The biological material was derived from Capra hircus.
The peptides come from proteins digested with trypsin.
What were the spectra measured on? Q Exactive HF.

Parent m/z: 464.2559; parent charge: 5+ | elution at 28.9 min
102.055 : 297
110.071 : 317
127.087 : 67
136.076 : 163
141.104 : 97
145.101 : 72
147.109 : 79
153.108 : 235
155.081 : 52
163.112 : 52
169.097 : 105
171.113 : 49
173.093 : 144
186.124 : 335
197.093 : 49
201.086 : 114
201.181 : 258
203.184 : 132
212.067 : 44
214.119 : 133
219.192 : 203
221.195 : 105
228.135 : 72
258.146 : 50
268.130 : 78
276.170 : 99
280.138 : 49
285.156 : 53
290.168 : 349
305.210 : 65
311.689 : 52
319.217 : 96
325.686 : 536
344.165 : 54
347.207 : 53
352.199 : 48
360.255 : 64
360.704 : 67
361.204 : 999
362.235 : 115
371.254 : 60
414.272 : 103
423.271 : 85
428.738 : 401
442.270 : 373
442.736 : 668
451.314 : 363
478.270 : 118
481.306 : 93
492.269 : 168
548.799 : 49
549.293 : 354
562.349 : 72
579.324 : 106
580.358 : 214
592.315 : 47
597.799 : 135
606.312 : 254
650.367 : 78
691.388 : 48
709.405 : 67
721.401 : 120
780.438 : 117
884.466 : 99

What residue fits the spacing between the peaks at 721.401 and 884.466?
Delta = 163.065; match: tyrosine (Y) (residue mass 163.063).

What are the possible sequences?
[+304.2054]-HHAAYVNNLNVAEEK[+304.2054]
ID confidence: 0.99

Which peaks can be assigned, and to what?
361.20 b4++
442.74 b5++
325.69 b3++
442.27 b1
451.31 y1
549.29 b7++
290.17 b2++
186.12 internal-VN-CO
110.07 imm(H)
102.06 imm(E)
606.31 b8++
580.36 y2
492.27 b6++
136.08 imm(Y)
173.09 internal-AE-CO
597.80 b8-NH3++
214.12 internal-VN
721.40 b4
780.44 y4
201.09 internal-AE
579.32 b2
414.27 a1
884.47 b5
650.37 b3
562.35 y2-H2O
228.14 internal-NL
709.41 y3
305.21 tag ion
285.16 internal-NVA
171.11 internal-VA
280.14 internal-HAA
691.39 y3-H2O
352.20 b4-H2O++